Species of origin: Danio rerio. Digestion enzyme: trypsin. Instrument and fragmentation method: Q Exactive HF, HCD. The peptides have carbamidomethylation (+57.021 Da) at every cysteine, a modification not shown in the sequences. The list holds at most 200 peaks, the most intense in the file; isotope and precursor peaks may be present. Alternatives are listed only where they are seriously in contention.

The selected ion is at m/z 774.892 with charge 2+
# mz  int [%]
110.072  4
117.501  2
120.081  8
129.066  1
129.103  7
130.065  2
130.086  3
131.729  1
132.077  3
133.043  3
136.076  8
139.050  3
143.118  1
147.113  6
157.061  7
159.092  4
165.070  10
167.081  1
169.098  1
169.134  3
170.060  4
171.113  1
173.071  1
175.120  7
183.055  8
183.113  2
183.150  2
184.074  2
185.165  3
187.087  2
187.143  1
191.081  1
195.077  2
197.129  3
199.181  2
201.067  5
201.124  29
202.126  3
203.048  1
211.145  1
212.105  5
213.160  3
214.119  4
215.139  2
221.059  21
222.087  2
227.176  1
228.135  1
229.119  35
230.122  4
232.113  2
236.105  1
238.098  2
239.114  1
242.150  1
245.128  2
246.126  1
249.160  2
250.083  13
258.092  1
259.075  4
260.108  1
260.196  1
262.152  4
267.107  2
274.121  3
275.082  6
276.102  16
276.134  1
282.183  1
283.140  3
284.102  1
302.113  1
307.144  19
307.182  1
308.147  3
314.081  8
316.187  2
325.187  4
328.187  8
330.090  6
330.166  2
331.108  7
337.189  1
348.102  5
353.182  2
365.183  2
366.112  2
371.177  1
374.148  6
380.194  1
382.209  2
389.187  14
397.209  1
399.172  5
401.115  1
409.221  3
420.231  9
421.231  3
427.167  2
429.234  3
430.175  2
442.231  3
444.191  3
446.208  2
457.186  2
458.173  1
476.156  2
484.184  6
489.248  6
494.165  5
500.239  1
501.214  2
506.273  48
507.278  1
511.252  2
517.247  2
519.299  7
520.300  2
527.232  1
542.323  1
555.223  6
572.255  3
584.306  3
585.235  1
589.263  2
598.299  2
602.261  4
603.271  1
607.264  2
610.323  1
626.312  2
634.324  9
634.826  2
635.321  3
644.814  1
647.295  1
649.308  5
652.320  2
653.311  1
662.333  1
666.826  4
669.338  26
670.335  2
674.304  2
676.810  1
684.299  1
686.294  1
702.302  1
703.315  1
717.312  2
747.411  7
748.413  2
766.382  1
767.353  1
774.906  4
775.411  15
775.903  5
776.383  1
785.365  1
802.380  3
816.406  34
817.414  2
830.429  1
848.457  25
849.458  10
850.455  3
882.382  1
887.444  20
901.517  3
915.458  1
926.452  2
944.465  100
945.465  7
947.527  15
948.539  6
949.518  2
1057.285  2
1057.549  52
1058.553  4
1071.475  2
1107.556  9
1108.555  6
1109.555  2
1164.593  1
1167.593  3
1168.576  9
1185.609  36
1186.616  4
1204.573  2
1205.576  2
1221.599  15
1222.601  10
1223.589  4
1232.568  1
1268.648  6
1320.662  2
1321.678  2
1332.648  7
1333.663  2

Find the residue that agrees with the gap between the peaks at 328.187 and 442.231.
The difference is 114.044, which corresponds to asparagine (N), residue mass 114.043.

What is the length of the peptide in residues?
Its length is 13 residues.

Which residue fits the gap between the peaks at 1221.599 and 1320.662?
Peak-to-peak difference 99.063; matches valine (V), residue mass 99.068.

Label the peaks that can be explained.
[(129.103, "y1-H2O"), (130.086, "y1-NH3"), (133.043, "C(cam) immonium"), (147.113, "y1"), (201.124, "a2"), (202.126, "a2 isotope"), (229.119, "b2"), (230.122, "b2 isotope"), (307.144, "y2"), (308.147, "y2 isotope"), (328.187, "b3"), (330.166, "internal TLD"), (374.148, "internal VNC"), (420.231, "y3"), (421.231, "y3 isotope"), (429.234, "internal VTLD"), (442.231, "b4"), (519.299, "y4"), (520.300, "y4 isotope"), (585.235, "b5-NH3"), (602.261, "b5"), (634.324, "y5"), (635.321, "y5 isotope"), (652.320, "y11-NH3++"), (684.299, "b6-NH3"), (747.411, "y6"), (748.413, "y6 isotope"), (766.382, "p-NH3++"), (802.380, "b7"), (848.457, "y7"), (849.458, "y7 isotope"), (850.455, "y7 2nd isotope"), (915.458, "b8"), (947.527, "y8"), (1107.556, "y9"), (1108.555, "y9 isotope"), (1109.555, "y9 2nd isotope"), (1204.573, "y10-NH3"), (1205.576, "y10-NH3 isotope"), (1221.599, "y10"), (1222.601, "y10 isotope"), (1320.662, "y11")]

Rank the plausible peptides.
DLVNCVTLDVICK
P(correct): 99%

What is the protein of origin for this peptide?
Cholesterol 24-hydroxylase (cyp46a1.2, A0A8M1PH71), residues 187 to 199; the same sequence is also encoded elsewhere (other genes: 3).

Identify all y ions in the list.
y1, y2, y3, y4, y5, y6, y7, y8, y9, y10 and y11.

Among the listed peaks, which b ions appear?
b2, b3, b4, b5, b7 and b8.